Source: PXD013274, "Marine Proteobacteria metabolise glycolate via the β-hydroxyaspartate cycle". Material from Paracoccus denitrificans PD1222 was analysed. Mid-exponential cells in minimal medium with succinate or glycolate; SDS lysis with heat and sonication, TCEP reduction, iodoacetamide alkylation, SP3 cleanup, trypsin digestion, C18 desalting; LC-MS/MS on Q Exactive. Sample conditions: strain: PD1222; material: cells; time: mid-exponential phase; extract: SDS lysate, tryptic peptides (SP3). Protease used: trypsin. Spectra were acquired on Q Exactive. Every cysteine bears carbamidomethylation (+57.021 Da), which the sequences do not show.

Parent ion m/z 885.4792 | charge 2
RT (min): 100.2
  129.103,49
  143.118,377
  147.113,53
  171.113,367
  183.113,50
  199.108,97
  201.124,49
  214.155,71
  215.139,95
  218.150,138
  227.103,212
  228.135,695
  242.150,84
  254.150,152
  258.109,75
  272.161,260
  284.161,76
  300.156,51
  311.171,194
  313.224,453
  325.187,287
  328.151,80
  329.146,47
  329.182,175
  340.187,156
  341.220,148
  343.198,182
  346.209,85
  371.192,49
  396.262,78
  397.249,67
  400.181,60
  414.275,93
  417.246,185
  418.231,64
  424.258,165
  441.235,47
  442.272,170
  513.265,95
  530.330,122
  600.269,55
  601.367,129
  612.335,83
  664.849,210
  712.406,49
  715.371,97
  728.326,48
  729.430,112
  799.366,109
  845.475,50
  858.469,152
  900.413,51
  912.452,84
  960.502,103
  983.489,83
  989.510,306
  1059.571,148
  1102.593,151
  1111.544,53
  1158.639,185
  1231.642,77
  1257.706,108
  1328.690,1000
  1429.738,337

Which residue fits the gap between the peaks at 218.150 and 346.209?
The peaks are 128.059 apart, matching glutamine (Q) with residue mass 128.059.

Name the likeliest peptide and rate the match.
VAGITPEIMEQALAQAK 0.99

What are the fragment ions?
1328.690 y12
228.135 b3
313.224 a4
143.118 a2
171.113 b2
1429.738 y13
989.510 y9
272.161 int(GIT)
227.103 int(PE)
664.849 y12++
417.246 y4
343.198 int(AGIT)
329.182 y3-NH3
424.258 b5-H2O
340.187 int(PEI)
254.150 int(GIT-H2O)
858.469 y8
1102.593 y10
341.220 b4
218.150 y2
601.367 y6
530.330 y5
729.430 y7
199.108 int(TP)
715.371 y13++
215.139 int(IT)
346.209 y3
242.150 int(AGI)
328.151 int(TPE)
1231.642 y11
258.109 int(EQ)
600.269 int(PEIME)
147.113 y1
201.124 y2-NH3
129.103 y1-H2O
712.406 y7-NH3
728.326 int(PEIMEQ)
441.235 int(ITPE)
329.146 int(EQA)
Apparently also in the isolation window: AAAGELVVVDSLNIAEAK, charge 2, m/z 885.48; its peaks: b5 400.181, y4 418.231, b6 513.265, b7 612.335, y8 845.475, y9 960.502, y10 1059.571, y11 1158.639, y12 1257.706